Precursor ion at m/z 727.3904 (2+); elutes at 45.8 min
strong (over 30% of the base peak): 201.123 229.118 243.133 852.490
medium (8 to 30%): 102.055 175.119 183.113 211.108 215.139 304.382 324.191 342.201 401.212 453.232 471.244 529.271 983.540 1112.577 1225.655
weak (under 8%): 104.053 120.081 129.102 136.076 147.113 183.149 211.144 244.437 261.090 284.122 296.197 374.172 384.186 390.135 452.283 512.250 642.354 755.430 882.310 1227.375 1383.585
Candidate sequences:
1) EVIEMPLLQPER: 99%
Calculated monoisotopic mass: 1452.7647 Da
Error: +1.1 ppm
Matched intensity: 89%
Bond coverage: 9 of 11
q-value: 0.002
Assigned peaks: 102.055 is a1+, 104.053 is immonium M, 175.119 is y1+, 183.149 is int(PL-CO), 201.123 is a2+, 211.108 is b2-H2O+, 211.144 is int(PL), 215.139 is int(IE-CO), 229.118 is b2+, 243.133 is int(IE), 261.090 is int(EM), 324.191 is b3-H2O+, 342.201 is b3+, 374.172 is int(IEM), 384.186 is y3-NH3+, 401.212 is y3+, 452.283 is int(PLLQ), 453.232 is b4-H2O+, 471.244 is b4+, 512.250 is y4-NH3+, 529.271 is y4+, 642.354 is y5+, 755.430 is y6+, 852.490 is y7+, 983.540 is y8+, 1112.577 is y9+, 1225.655 is y10+

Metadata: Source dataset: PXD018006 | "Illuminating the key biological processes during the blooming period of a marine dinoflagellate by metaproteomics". Derived from Prorocentrum donghaiense. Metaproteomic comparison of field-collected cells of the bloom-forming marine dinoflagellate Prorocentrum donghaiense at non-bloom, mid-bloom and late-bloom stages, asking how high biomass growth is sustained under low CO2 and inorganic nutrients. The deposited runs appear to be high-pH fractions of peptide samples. Recorded for this sample: material: cells (field phytoplankton); setting: coastal sea, dinoflagellate bloom area; extract: tryptic peptides, high-pH reversed-phase fraction. Peptides were produced with trypsin as the protease. Recorded with HCD fragmentation (instrument: Q Exactive HF).